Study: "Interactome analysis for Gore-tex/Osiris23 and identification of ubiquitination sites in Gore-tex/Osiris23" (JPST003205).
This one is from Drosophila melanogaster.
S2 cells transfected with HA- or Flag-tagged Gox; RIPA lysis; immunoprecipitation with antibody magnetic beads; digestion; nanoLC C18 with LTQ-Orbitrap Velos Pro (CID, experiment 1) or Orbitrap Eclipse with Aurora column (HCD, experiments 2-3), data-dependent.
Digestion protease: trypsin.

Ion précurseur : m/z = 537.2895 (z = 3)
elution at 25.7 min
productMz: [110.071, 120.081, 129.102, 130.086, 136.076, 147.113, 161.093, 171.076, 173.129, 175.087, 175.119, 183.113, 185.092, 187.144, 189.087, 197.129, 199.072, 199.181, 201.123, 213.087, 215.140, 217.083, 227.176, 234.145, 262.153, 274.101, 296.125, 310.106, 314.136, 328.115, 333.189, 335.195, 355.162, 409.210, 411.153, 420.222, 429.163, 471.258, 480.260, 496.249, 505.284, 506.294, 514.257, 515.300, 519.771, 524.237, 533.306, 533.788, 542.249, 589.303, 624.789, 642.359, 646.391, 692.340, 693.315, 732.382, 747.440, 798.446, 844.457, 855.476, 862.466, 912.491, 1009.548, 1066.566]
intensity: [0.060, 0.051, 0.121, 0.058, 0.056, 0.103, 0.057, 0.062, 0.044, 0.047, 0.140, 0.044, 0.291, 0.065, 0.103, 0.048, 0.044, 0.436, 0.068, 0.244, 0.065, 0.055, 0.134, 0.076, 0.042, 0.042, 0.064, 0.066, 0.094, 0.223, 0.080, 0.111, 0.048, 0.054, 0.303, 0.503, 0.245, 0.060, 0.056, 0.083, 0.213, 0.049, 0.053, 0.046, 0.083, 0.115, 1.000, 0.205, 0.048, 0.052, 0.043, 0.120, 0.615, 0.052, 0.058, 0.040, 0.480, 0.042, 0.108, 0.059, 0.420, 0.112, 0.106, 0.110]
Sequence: LLTSEGPGGGVHGISTK
Posterior probability: 0.99
Other candidates: -
Mods: none
Theoretical neutral mass: 1608.8471 Da
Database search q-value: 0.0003
Protein's organism: Drosophila melanogaster
Stretches of unproven order: T3-E5, G10-V11, H12-I14, S15-T16
Annotation:
147.113 → y1
335.195 → y3
642.359 → y6
798.446 → y8
855.476 → y9
912.491 → y10
1009.548 → y11
505.284 → y11++
1066.566 → y12
533.788 → y12++
692.340 → y15++
227.176 → b2
732.382 → b16++
129.102 → y1-H2O
130.086 → y1-NH3
589.303 → y13-H2O++
199.181 → a2
110.071 → immonium H